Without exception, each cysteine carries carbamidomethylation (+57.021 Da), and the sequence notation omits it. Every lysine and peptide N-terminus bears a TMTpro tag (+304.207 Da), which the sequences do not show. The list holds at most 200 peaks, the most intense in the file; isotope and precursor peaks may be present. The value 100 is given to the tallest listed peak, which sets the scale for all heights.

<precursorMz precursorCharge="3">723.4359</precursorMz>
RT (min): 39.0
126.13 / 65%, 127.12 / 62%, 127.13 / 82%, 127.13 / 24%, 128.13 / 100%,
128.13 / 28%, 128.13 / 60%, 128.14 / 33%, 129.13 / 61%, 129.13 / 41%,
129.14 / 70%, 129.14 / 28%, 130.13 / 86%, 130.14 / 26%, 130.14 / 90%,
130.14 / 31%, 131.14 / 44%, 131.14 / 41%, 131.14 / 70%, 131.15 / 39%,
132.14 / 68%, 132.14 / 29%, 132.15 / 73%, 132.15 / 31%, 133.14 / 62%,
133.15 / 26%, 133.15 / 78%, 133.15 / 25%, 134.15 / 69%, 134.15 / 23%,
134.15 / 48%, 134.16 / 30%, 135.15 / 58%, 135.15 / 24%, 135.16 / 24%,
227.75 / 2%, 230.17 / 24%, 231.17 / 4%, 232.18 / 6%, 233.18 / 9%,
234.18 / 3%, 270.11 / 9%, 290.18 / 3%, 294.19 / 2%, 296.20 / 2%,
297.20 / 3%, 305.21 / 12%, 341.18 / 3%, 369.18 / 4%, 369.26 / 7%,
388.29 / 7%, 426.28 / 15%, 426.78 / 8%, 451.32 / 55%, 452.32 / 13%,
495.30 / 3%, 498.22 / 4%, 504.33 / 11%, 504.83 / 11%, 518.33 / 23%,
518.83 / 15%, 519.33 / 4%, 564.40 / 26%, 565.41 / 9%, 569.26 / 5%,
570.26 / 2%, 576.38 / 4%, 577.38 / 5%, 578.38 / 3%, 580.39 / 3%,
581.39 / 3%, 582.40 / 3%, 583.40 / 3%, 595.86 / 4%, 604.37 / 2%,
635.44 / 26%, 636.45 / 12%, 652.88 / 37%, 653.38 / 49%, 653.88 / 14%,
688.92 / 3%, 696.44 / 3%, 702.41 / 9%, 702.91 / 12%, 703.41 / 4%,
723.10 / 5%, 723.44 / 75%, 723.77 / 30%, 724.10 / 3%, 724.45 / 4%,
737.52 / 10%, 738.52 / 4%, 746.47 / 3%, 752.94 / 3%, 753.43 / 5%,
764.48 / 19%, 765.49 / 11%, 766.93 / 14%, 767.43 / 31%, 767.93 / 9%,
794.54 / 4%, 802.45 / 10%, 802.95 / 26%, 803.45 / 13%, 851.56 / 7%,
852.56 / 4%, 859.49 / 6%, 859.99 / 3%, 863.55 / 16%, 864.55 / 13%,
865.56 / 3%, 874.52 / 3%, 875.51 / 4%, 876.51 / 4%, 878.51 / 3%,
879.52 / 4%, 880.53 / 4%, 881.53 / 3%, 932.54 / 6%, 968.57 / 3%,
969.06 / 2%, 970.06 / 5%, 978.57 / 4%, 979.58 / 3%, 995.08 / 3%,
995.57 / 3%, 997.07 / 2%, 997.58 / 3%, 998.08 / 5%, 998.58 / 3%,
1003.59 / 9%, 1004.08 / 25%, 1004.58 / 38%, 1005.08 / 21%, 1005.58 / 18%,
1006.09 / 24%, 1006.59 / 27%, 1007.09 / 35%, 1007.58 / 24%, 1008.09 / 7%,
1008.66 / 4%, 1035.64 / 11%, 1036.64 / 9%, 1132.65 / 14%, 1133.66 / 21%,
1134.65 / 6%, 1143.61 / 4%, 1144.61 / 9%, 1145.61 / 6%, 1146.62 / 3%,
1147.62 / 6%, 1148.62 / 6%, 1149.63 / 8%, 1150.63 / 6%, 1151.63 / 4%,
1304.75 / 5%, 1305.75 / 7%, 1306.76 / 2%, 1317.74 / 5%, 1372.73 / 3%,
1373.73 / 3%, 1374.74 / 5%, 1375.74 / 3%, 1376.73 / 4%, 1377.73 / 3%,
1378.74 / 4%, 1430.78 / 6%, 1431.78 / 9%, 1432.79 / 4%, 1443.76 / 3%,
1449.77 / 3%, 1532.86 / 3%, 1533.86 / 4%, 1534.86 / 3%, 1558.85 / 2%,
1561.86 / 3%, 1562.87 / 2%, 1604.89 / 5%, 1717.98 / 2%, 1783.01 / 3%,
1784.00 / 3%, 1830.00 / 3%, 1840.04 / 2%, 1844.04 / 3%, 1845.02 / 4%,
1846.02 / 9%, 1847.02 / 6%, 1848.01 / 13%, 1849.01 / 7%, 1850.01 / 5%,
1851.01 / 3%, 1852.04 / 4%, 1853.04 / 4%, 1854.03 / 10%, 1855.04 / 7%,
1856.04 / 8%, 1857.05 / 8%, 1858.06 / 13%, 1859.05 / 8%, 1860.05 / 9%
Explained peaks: y1 (451.32); y2 (564.40); y3 (635.44); y4 (764.48); y5 (863.55); y6 (978.57); y8 (1132.65); y12 (1430.78); b1 (737.52); b1^2+ (369.26); b2 (794.54); b3 (851.56); b3^2+ (426.28); b5 (1035.64); b5^2+ (518.33); b8 (1304.75); b8^2+ (652.88); b9^2+ (702.41); b10 (1532.86); b10^2+ (766.93); b11^2+ (802.45); y4-H2O (746.47); precursor^3+ (723.10); internal PGD (270.11); internal PGDV (369.18); internal PGDVE (498.22); internal PGDVEA (569.26); whole tag (305.21); reporter ion (126.13); reporter ion (127.12); reporter ion (127.13); reporter ion (127.13); reporter ion (128.13); reporter ion (128.13); reporter ion (128.13); reporter ion (128.14); reporter ion (129.13); reporter ion (129.13); reporter ion (129.14); reporter ion (129.14); reporter ion (130.13); reporter ion (130.14); reporter ion (130.14); reporter ion (130.14); reporter ion (131.14); reporter ion (131.14); reporter ion (131.14); reporter ion (131.15); reporter ion (132.14); reporter ion (132.14); reporter ion (132.15); reporter ion (132.15); reporter ion (133.14); reporter ion (133.15); reporter ion (133.15); reporter ion (133.15); reporter ion (134.15); reporter ion (134.15); reporter ion (134.15); reporter ion (134.16); reporter ion (135.15); reporter ion (135.15); reporter ion (135.16); b3^2+ 13C (426.78); y1 13C (452.32); b5^2+ 13C (518.83); b5^2+ 13C2 (519.33); y2 13C (565.41); internal PGDVEA 13C (570.26); y3 13C (636.45); b8^2+ 13C (653.38); b8^2+ 13C2 (653.88); b9^2+ 13C (702.91); b9^2+ 13C2 (703.41); precursor^3+ 13C (723.44); precursor^3+ 13C2 (723.77); precursor^3+ 13C3 (724.10); b1 13C (738.52); y4 13C (765.49); b10^2+ 13C (767.43); b10^2+ 13C2 (767.93); b11^2+ 13C (802.95); b11^2+ 13C2 (803.45); b3 13C (852.56); y5 13C (864.55); y5 13C2 (865.56); y6 13C (979.58); b5 13C (1036.64); y8 13C (1133.66); y8 13C2 (1134.65); b8 13C (1305.75); b8 13C2 (1306.76); y12 13C (1431.78); y12 13C2 (1432.79); b10 13C (1533.86); b10 13C2 (1534.86)
Call: KGGPSPGDVEAIK at M+1
Assignment confidence: 0.90
Modified residues: only the fixed ones
Calculated mass: 2166.2830 Da
Intensity explained: 79%
Cleavages seen: 10 of 12
Order not fixed by the main ion series: P4-S5, P6-G7

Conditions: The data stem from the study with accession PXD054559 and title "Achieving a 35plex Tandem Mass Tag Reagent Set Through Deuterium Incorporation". Sampled organism(s): Homo sapiens. Enzyme used for proteolysis: trypsin. Fragmentation was done with HCD.